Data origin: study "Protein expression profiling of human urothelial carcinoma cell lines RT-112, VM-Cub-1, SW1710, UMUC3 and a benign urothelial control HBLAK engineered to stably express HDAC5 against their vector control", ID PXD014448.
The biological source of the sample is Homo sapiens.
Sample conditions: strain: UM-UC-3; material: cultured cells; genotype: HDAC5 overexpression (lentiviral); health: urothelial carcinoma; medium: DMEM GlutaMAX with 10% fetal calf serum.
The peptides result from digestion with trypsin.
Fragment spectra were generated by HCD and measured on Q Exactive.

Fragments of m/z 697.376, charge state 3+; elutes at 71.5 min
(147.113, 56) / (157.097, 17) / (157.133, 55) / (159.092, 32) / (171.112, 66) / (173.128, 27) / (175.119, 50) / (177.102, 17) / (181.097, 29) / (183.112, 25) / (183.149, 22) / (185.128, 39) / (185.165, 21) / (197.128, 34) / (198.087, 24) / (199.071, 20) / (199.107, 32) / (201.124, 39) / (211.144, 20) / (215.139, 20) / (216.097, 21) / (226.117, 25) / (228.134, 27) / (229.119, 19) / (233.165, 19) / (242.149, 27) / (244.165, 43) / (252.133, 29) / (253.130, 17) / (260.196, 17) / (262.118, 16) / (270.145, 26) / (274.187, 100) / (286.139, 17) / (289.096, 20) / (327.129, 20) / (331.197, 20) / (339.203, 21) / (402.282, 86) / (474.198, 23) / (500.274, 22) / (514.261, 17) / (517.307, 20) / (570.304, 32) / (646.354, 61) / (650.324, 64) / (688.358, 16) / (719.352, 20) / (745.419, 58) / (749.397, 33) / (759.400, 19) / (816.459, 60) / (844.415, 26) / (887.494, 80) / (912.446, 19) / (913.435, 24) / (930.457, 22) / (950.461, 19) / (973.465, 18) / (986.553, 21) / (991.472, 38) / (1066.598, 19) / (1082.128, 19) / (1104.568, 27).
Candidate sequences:
1. ESQFLKEELVAAVEDVRK (99%)
Modified residues: none
Calculated monoisotopic mass: 2089.1055 Da
Cleavages seen: 9 of 17
Annotation:
147.113	y1
199.071	b2-H2O
242.149	VAA internal
327.129	b3-H2O
402.282	y3
474.198	b4-H2O
500.274	LKEE internal
517.307	y4
646.354	y5
745.419	y6
816.459	y7
844.415	b7-H2O
887.494	y8
973.465	b8-H2O
986.553	y9
991.472	b8
1104.568	b9